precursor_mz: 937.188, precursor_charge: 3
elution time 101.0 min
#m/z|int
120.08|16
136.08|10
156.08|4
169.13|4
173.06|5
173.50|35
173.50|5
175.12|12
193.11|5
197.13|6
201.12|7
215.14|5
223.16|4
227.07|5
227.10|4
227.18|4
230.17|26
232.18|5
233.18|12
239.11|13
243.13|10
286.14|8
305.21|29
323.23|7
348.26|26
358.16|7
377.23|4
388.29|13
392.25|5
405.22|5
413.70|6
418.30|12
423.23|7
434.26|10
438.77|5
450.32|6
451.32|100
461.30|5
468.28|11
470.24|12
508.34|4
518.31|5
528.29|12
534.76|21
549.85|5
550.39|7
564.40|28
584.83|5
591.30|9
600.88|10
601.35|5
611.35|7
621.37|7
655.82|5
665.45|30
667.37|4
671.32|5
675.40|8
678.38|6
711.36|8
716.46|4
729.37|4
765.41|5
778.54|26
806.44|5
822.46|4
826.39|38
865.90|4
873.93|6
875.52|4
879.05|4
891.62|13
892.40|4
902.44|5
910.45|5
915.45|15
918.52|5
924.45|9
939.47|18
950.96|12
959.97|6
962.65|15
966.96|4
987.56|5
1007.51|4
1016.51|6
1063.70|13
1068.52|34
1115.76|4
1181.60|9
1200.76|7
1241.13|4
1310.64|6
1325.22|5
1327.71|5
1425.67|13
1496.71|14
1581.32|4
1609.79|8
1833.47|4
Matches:
* (tmtpro)-YNEDLELEDAIHTAILTLK(tmtpro): very strong
Modified residues: a TMTpro tag on the N-terminus and a TMTpro tag on K19
Calculated monoisotopic mass: 2808.5406 Da
Backbone bonds with an ion: 17 of 18
Source protein: Proteasome subunit alpha type-2 (Psma2, P17220)
Location: 178-196
Taxon: Rattus norvegicus
Precursor neutral mass: 2808.542 Da
Order not fixed by the main ion series: N2-E3
Assigned peaks: 451.32: y1, 826.39: b4, 1068.52: b6, 665.45: y3, 305.21: cleaved tag, 564.40: y2, 778.54: y4, 939.47: b5, 915.45: b13-H2O 2+, 962.65: y6, 1496.71: b10, 1425.67: b9, 891.62: y5, 239.11: internal-HT, 1063.70: y7, 950.96: b14-H2O 2+, 468.28: b1, 136.08: immonium Y, 600.88: y8 2+, 243.13: internal-LE, 1181.60: b7, 924.45: b13 2+, 711.36: b3, 1609.79: b11, 358.16: internal-EDL, 1200.76: y8, 423.23: internal-AIHT, 873.93: b12 2+, 1016.51: b15 2+, 1310.64: b8, 197.13: internal-LT-H2O, 959.97: b14 2+, 215.14: internal-LT, 227.18: internal-IL, 1007.51: b15-H2O 2+

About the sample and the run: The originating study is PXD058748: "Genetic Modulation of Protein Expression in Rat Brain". The specimen is from Rattus norvegicus. Conditions of this sample: material: whole brain. Proteolysis was carried out with trypsin. Instrument: Orbitrap Fusion (fragmentation by HCD).